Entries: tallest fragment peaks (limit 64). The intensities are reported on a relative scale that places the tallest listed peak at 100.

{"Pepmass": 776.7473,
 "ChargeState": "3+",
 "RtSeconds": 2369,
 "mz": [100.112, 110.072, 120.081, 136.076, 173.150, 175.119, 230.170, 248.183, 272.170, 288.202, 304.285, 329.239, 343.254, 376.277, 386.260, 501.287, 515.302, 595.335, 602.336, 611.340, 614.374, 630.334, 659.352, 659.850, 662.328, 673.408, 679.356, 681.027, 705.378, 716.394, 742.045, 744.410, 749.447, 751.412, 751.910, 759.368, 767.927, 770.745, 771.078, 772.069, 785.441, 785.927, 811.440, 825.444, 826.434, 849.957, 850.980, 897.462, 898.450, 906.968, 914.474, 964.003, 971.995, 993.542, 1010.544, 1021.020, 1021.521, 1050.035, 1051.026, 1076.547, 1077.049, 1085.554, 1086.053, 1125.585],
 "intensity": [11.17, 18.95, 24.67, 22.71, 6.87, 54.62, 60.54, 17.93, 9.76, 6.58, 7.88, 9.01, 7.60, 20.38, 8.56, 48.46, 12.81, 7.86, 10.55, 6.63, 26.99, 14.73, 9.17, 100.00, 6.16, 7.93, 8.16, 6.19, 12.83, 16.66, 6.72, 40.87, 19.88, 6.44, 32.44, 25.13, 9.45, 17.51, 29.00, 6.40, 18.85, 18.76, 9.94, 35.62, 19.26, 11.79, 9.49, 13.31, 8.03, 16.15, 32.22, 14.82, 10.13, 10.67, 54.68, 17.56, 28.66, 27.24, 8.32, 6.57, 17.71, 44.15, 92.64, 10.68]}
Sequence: (tmt)-GVDEESK(tmt)DLAFYNNIR [99%]
Modifications: a TMT 6/10/11-plex tag on the N-terminus and a TMT 6/10/11-plex tag on K7
Formula: C97[13C]8H164N24[15N]2O33
Theoretical neutral mass: 2327.2163 Da
Mass error: +1.6 ppm
Protein's organism: Rattus norvegicus
Observed mass: 2327.220 Da
Explained peaks: 659.850: b8^2+; 230.170: tag ion; 1010.544: y8; 175.119: y1; 501.287: b3; 825.444: b11^2+; 751.910: b10^2+; 914.474: y13^2+; 771.078: parent-NH3^3+; 1021.521: y15^2+; 759.368: b5; 120.081: F immonium; 136.076: Y immonium; 826.434: y6; 785.441: y11^2+; 1021.020: b14^2+; 770.745: parent-H2O^3+; 716.394: b9^2+; 906.968: b12^2+; 964.003: b13^2+; 630.334: b4; 897.462: y7; 849.957: y12^2+; 1125.585: y9; 602.336: b7^2+; 971.995: y14^2+; 386.260: b2; 679.356: y5; 898.450: b12-NH3^2+; 673.408: internal SK(tmt)DL; 288.202: y2; 662.328: y5-NH3

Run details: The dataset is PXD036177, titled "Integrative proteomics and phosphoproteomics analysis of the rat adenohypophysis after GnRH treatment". Species of origin: Rattus norvegicus. Experimental condition: material: adenohypophysis; multiplexed conditions: negative control and GnRH (gonadorelin) treated. The enzyme used for digestion was trypsin. Data were collected with HCD fragmentation on Q Exactive HF.